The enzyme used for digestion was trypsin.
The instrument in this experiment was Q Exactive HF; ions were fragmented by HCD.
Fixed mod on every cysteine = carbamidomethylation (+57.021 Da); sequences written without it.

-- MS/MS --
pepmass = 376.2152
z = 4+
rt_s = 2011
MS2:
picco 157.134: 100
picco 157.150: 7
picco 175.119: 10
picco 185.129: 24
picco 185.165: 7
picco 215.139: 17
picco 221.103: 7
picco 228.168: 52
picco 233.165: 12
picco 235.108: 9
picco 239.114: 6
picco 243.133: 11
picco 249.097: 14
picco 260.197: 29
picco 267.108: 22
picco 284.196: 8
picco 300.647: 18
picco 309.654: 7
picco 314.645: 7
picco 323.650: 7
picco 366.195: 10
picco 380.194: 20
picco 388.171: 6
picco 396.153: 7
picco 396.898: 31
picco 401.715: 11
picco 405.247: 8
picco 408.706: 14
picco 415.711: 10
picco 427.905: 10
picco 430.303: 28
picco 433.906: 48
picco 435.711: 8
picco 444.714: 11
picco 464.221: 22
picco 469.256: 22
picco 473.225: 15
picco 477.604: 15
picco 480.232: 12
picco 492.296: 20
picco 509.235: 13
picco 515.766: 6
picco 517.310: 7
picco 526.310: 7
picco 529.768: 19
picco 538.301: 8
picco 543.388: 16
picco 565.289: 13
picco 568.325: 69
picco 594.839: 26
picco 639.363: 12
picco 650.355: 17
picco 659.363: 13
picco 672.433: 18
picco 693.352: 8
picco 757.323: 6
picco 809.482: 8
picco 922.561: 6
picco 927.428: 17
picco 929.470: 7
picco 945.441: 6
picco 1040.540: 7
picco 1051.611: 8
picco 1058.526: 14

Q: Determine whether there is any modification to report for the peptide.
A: Nope.

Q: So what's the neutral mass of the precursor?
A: 1500.832 Da = 4 × (m/z − 1.00728).

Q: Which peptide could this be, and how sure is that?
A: AIEHELHELGLLK (secure)

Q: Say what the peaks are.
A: 157.134 a2, 396.898 y10+++, 260.197 y2, 430.303 y4, 594.839 y10++, 185.129 b2, 380.194 internal-IEH, 672.433 y6, 650.355 y11-H2O++, 543.388 y5, 477.604 y12+++, 565.289 b10++, 509.235 internal-IEHE, 659.363 y11++, 480.232 b8++, 415.711 b7++, 693.352 b6, 284.196 internal-LGL, 405.247 y7++, 809.482 y7, 1051.611 y9, 517.310 y9-H2O++, 526.310 y9++, 396.153 internal-EHE, 922.561 y8

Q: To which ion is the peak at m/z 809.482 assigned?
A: The ion y7 accounts for m/z 809.482: the last 7 residues (HELGLLK), charge 1+.

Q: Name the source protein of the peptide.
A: Glutaminyl-peptide cyclotransferase (QPCT, F6W773), residues 273 to 285.

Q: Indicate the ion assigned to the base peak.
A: Ion a2 is the peak at m/z 157.134: the first 2 residues (AI), charge 1+, minus CO.

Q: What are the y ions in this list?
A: y2, y4, y5, y6, y7, y8, y9, y10, y11 and y12.